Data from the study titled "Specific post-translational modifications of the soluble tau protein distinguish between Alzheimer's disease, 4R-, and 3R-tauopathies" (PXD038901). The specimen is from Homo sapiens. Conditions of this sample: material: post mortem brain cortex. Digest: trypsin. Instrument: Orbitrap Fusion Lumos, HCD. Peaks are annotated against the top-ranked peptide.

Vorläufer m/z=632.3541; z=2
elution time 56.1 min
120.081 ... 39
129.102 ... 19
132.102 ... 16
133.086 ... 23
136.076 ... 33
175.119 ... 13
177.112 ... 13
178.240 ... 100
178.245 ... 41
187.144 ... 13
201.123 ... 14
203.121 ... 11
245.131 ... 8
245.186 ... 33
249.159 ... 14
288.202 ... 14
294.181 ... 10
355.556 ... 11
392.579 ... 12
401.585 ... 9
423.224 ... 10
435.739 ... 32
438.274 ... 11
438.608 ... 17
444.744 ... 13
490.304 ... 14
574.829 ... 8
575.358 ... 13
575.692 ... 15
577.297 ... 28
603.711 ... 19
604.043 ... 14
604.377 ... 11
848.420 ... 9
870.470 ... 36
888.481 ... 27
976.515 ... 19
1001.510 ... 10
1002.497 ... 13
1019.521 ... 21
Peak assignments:
* 132.102 = y1
* 245.186 = y2
* 577.297 = b4
* 888.481 = b7
* 444.744 = b7^2
* 1019.521 = b8
* 870.470 = b7-H2O
* 435.739 = b7-H2O^2
* 1001.510 = b8-H2O
* 1002.497 = b8-NH3
* 136.076 = Y immonium
Match: [Carbamyl]-YLEKPITMLL (35%) or something else (65%)